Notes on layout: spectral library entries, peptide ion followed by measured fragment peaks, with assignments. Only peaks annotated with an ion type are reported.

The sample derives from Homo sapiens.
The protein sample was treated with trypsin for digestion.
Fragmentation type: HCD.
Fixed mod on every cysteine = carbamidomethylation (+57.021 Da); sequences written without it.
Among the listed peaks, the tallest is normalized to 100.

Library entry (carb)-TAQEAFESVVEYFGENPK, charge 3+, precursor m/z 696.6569
- 120.081 18 imm(F)
- 129.102 100 y1-H2O
- 136.076 17 imm(Y)
- 145.061 10 b1
- 147.113 8 y1
- 198.087 11 b2-H2O
- 244.165 21 y2
- 329.146 13 int. AQE
- 344.157 10 b3
- 358.208 16 y3
- 473.199 18 b4
- 544.237 23 b5
- 544.274 24 y5
- 691.343 21 y6
- 854.407 22 y7
- 983.447 19 y8
- 1082.513 12 y9
Confidence: secure

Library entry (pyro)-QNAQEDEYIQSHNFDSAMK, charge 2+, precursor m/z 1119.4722
- 120.081 23 imm(F)
- 129.103 38 y1-H2O
- 130.087 33 y1-NH3
- 147.113 56 y1
- 200.104 25 int. AQ
- 258.109 31 int. QE
- 278.154 41 y2
- 297.120 76 b3
- 314.147 43 int. NAQ
- 425.179 96 b4
- 436.224 80 y4
- 551.251 32 y5
- 554.221 87 b5
- 669.248 61 b6
- 698.319 25 y6
- 798.291 87 b7
- 812.365 57 y7
- 949.421 54 y8
- 961.353 31 b8
- 1036.454 100 y9
- 1110.964 39 p-NH3 2+
- 1147.490 53 y10-NH3
- 1164.513 84 y10
- 1277.597 73 y11
- 1440.661 36 y12
- 1684.736 23 y14
Confidence: secure

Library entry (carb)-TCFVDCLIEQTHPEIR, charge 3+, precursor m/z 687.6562
- 120.081 36 imm(F)
- 133.043 48 imm(C(cam))
- 145.061 12 b1
- 175.119 19 y1
- 274.123 13 int. CL
- 276.065 36 int. DC
- 280.111 29 int. CF-CO
- 287.081 56 b2-H2O
- 288.203 27 y2
- 305.092 23 b2
- 308.106 18 int. CF
- 375.133 22 int. VDC
- 389.149 30 int. DCL
- 417.245 14 y3
- 452.159 12 b3
- 488.218 12 int. VDCL
- 502.233 12 int. DCLI
- 514.298 100 y4
- 522.203 10 int. CFVD
- 561.802 10 y9 2+
- 618.346 9 y10 2+
- 651.357 33 y5
- 698.362 10 y11 2+
- 752.406 37 y6
- 755.868 23 y12 2+
- 805.408 13 y13 2+
- 880.464 42 y7
- 991.499 15 y8-H2O
- 1009.506 93 y8
- 1122.591 50 y9
- 1235.675 18 y10
- 1510.745 12 y12
Confidence: secure